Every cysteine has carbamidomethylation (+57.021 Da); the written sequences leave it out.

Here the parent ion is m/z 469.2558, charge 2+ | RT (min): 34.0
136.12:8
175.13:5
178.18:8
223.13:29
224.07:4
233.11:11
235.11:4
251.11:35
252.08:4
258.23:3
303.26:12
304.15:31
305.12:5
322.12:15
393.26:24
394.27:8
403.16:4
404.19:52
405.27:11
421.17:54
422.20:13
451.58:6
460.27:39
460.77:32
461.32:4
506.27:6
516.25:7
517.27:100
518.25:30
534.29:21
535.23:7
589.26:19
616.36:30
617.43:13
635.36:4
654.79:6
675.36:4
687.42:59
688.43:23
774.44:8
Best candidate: YSAVITQR [almost certain, 99%]
Explained intensity: 82%
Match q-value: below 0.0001
Organism: Prymnesium parvum
Precursor neutral mass: 936.497 Da
Stretches of unproven order: none
Peak assignments:
175.13	y1+
223.13	a2+
233.11	b2-H2O+
251.11	b2+
303.26	y2+
304.15	b3-H2O+
322.12	b3+
403.16	b4-H2O+
404.19	y3+
405.27	y3+ 13C
421.17	b4+
422.20	b4+ 13C
460.27	precursor-H2O++
506.27	a5+
516.25	b5-H2O+
517.27	y4+
518.25	y4+ 13C
534.29	b5+
535.23	b5+ 13C
616.36	y5+
617.43	y5+ 13C
635.36	b6+
687.42	y6+
688.43	y6+ 13C
774.44	y7+

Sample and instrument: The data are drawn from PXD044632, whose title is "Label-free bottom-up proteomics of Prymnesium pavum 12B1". The sample was prepared from Prymnesium parvum. Lyophilized cells lysed in urea/SDS buffer, sonicated, reduced (DTT), alkylated (IAA), trypsin digested; nanoLC C18 (150 mm) 183-min gradient, Orbitrap Fusion positive mode, data-dependent HCD with ion-trap MS2. Recorded for this sample: strain: 12B1; material: lyophilized cell pellet; extract: tryptic peptides (urea/SDS lysate). The digest was prepared with trypsin. Peptides were fragmented with CID and the spectra were recorded on Orbitrap Fusion. Fragment masses are of low resolution, good to about 0.5 m/z.